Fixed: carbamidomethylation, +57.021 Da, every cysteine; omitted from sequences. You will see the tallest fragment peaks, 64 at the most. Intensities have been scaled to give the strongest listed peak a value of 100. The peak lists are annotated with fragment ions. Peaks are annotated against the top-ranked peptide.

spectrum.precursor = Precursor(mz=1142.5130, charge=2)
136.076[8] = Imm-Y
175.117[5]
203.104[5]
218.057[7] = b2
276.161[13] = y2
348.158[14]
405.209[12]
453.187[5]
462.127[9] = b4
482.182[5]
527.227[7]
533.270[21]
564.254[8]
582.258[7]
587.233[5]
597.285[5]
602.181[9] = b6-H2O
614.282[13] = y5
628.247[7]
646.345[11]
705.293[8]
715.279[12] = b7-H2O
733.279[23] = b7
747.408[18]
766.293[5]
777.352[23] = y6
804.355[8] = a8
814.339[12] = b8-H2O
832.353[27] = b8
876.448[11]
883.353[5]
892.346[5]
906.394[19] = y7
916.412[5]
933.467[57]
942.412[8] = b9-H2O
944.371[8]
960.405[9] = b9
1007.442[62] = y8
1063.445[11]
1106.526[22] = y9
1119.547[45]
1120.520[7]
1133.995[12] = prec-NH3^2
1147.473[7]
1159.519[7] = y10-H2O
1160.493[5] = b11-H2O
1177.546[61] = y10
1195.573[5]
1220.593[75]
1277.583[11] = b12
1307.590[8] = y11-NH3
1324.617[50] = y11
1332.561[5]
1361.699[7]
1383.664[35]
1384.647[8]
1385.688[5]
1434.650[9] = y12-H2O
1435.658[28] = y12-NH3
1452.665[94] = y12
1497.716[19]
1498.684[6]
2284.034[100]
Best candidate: GCEDTGLVQFAVTEYSNHEK
Confidence: 0.99
PTMs: only the fixed ones; Theoretical neutral mass: 2283.0114 Da; Intensity explained: 50%; Cleavages seen: 12 of 19; Organism: Cucumis melo; Precursor neutral mass: 2283.011 Da
Another precursor seems to contribute: TTYSFEGNYTWGETIQETR (2+, m/z 1142.01): 175.117 (y1); 203.104 (b2); 405.209 (y3); 533.270 (y4); 933.467 (y8); 1119.547 (y9); 1220.593 (y10)

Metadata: The sample material stems from Cucumis melo var. momordica. The enzyme used for digestion was trypsin. Spectra from TripleTOF 5600.